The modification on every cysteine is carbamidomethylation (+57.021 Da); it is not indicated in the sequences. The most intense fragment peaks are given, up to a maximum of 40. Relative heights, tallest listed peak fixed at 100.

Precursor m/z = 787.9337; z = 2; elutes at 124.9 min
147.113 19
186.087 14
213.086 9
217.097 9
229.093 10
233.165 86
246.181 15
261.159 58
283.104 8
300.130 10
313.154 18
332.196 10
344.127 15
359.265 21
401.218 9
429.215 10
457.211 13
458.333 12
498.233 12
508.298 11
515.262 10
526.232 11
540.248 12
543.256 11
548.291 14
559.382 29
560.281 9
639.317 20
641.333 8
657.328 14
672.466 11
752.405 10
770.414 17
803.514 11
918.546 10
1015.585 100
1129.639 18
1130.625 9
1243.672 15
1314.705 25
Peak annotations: 1015.59 (y9+), 233.17 (a2+), 261.16 (b2+), 559.38 (y5+), 1314.71 (y12+), 359.27 (y3+), 147.11 (y1+), 246.18 (y2+), 344.13 (int(PDM)), 1243.67 (y11+), 186.09 (int(AN)), 657.33 (int(PDMITV)), 457.21 (int(PDMI)), 458.33 (y4+), 508.30 (y9++), 543.26 (b5-NH3+), 672.47 (y6+), 429.22 (b4-NH3+), 332.20 (b3+), 300.13 (int(ANN)), 229.09 (int(NN)), 560.28 (b5+), 213.09 (int(PD))
Best hit: FLANNPDMITVLVK (confidence 99%)
Calculated mass: 1573.8538 Da
Explained intensity: 72%
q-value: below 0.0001
Protein match: Flagellar assembly protein T C-terminal domain-containing protein (B9G79_08755, A0A1Z3N871)
Position in protein: 190-203

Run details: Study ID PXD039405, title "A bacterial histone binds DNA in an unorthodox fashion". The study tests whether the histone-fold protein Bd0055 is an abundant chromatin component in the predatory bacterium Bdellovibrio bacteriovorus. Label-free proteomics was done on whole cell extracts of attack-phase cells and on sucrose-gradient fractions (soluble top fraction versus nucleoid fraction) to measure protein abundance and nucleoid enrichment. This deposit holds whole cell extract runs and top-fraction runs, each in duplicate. The sample: organism: Bdellovibrio bacteriovorus; material: cells; extract: whole cell extract; method: Q Exactive, HCD, 120 min gradient. Proteins were proteolysed with trypsin. Frag. method: HCD.